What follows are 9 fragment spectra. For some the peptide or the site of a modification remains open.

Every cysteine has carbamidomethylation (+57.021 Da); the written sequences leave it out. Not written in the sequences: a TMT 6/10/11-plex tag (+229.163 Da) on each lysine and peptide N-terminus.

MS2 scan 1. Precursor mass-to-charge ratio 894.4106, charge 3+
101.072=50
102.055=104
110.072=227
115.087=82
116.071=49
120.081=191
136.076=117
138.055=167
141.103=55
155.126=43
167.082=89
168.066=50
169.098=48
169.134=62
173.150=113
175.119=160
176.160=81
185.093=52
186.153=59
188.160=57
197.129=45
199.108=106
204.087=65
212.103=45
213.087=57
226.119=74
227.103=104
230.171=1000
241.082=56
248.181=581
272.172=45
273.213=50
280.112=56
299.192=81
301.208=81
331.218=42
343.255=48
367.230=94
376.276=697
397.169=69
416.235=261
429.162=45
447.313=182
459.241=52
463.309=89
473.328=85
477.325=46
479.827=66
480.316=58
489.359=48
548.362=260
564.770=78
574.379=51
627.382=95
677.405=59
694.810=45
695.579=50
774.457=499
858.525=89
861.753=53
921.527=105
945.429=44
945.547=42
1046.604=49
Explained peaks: none made
Assignment: no confident match

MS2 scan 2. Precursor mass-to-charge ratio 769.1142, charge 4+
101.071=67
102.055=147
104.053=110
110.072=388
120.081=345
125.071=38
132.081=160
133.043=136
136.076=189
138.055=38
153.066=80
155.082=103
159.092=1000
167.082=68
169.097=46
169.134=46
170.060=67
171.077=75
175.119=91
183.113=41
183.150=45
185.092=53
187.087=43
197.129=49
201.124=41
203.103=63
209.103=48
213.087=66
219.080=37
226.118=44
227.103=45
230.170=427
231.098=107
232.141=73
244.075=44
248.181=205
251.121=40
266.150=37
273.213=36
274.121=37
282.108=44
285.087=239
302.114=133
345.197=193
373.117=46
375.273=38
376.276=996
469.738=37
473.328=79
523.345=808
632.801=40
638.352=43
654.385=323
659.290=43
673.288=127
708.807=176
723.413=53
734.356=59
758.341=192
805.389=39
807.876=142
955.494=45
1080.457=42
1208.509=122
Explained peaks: 376.276 -> y1 +K, 523.345 -> y2 +F, 654.385 -> y3 +M, 955.494 -> y5 +WD, 345.197 -> b1 +D, 734.356 -> b4 +PYE, 805.389 -> b5 +A, 1080.457 -> b7 +CD, 1208.509 -> b9 +GA, 673.288 -> b10²⁺ +H, 708.807 -> b11²⁺ +A, 758.341 -> b12²⁺ +V, 807.876 -> b13²⁺ +V, 469.738 -> y5-NH3²⁺, 203.103 -> int. TE-CO, 209.103 -> int. AH, 213.087 -> int. TE-H2O, 231.098 -> int. TE, 274.121 -> int. IC, 302.114 -> int. WD, 102.055 -> immonium E, 104.053 -> immonium M, 110.072 -> immonium H, 120.081 -> immonium F, 133.043 -> immonium C(cam), 136.076 -> immonium Y, 159.092 -> immonium W, 230.170 -> cleaved tag
Assignment: DPYEACDGAHAVVICTEWDMFK selected as M+1 (very strong)

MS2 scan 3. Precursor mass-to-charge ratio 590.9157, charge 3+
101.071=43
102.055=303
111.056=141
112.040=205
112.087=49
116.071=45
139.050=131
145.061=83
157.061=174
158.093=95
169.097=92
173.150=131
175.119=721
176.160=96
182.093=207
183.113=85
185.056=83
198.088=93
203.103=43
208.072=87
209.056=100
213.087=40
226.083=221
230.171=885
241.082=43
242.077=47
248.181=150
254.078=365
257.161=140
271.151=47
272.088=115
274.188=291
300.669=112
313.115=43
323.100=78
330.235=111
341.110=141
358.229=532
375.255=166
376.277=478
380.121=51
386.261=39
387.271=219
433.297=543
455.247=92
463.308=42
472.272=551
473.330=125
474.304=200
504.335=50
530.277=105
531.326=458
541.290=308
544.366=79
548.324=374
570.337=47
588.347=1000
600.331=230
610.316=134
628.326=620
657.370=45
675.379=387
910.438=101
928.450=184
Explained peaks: none made
Assignment: unknown

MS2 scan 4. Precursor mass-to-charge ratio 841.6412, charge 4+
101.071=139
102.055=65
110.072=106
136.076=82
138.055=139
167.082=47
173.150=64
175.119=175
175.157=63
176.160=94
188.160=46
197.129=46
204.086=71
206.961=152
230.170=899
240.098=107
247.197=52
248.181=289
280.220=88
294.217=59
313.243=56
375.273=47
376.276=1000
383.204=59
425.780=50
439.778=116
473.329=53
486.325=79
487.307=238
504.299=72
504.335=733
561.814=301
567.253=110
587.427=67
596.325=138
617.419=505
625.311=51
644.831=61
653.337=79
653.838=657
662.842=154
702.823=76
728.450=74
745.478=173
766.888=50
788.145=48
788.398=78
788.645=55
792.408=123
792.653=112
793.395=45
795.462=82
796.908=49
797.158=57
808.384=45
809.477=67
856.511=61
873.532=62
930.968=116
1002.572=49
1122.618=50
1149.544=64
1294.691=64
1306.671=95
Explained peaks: none made
Assignment: no reliable match

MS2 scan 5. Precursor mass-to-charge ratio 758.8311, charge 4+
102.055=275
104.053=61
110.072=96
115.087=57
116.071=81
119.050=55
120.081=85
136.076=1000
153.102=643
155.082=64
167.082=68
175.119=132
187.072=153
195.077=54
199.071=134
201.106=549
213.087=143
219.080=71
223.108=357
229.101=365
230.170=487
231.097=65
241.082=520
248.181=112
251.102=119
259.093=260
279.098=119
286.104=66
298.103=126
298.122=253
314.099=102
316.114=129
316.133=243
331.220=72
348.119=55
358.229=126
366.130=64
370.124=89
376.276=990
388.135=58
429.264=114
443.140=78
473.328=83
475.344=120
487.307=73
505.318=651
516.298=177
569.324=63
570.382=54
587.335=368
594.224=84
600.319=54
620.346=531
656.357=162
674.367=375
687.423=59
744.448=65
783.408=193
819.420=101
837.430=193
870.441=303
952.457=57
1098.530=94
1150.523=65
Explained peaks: 376.276 -> y1 +K, 505.318 -> y2 +E, 620.346 -> y3 +D, 783.408 -> y4 +Y, 870.441 -> y5 +S, 1098.530 -> y7 +PM, 358.229 -> b1 +Q, 429.264 -> b2 +A, 516.298 -> b3 +S, 587.335 -> b4 +A, 674.367 -> b5 +S, 837.430 -> b6 +Y, 952.457 -> b7 +D, 487.307 -> y2-H2O, 569.324 -> b4-H2O, 656.357 -> b5-H2O, 819.420 -> b6-H2O, 1150.523 -> b9-H3PO4, 187.072 -> int. EG, 201.106 -> int. PM-CO, 219.080 -> int. MS, 223.108 -> int. SY-CO, 229.101 -> int. PM, 231.097 -> int. EE-CO, 241.082 -> int. EE-H2O, 251.102 -> int. SY, 259.093 -> int. EE, 279.098 -> int. YD, 298.103 -> int. EEG-H2O, 298.122 -> int. PMS-H2O, 316.114 -> int. EEG, 316.133 -> int. PMS, 348.119 -> int. SYD-H2O, 366.130 -> int. SYD, 370.124 -> int. EEE-H2O, 388.135 -> int. EEE, 594.224 -> int. PMSYD, 102.055 -> immonium E, 104.053 -> immonium M, 136.076 -> immonium Y, 230.170 -> cleaved tag
Assignment: QASASYDS[Phospho]EEEEEGLPMSYDEK (very strong)

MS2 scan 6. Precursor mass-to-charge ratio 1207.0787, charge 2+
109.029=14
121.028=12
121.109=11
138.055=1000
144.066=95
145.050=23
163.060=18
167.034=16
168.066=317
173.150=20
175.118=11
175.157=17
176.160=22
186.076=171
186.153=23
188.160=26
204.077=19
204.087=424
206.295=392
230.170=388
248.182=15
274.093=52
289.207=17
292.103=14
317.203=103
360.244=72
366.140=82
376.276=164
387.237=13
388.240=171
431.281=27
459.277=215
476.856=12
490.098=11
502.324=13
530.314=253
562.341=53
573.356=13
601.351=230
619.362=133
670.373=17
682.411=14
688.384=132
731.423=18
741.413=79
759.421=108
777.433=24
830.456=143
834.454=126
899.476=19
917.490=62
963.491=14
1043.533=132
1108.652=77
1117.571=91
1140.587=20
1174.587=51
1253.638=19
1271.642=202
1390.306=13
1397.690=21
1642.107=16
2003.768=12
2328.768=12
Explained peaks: none made
Assignment: no peptide assigned

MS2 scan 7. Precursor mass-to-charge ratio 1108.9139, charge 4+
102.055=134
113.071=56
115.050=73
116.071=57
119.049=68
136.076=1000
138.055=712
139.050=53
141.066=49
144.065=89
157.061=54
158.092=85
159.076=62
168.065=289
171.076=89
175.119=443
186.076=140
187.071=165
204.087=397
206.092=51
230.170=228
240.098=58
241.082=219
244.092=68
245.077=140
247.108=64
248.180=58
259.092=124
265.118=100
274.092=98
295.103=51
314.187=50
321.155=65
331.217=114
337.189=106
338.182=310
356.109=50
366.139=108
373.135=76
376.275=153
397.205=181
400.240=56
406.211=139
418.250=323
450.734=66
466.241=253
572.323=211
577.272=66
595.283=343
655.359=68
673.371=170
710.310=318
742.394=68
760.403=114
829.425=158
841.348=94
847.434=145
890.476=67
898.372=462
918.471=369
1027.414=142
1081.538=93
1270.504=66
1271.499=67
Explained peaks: none made
Assignment: unknown

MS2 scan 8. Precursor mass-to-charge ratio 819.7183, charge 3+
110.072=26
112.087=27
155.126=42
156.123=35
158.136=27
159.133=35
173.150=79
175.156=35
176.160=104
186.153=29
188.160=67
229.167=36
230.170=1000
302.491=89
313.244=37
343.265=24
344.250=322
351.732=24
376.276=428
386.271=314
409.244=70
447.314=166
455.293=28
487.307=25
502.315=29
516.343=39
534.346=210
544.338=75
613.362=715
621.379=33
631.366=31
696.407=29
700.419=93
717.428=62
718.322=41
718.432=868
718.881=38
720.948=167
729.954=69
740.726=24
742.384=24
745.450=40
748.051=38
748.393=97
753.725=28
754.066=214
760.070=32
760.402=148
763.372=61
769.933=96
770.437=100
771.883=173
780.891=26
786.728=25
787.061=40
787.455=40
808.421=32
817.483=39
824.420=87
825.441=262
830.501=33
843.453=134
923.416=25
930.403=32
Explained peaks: none made
Assignment: unidentified

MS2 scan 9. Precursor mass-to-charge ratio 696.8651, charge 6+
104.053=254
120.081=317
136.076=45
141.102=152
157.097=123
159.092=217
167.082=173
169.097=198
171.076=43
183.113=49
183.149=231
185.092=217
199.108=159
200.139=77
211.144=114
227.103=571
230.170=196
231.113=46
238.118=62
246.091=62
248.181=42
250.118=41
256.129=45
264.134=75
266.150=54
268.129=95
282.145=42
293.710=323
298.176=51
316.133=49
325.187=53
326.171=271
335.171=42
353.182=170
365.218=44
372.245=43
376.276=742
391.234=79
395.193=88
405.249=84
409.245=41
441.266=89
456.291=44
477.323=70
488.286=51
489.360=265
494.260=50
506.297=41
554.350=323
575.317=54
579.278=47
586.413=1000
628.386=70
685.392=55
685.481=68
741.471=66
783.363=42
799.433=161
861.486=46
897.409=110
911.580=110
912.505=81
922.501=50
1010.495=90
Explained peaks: none made
Assignment: unidentified

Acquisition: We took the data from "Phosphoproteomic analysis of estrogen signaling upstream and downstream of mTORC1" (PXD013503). The sample was sourced from Homo sapiens. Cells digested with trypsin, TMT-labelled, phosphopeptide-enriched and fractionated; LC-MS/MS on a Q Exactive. MS/MS acquired on Q Exactive.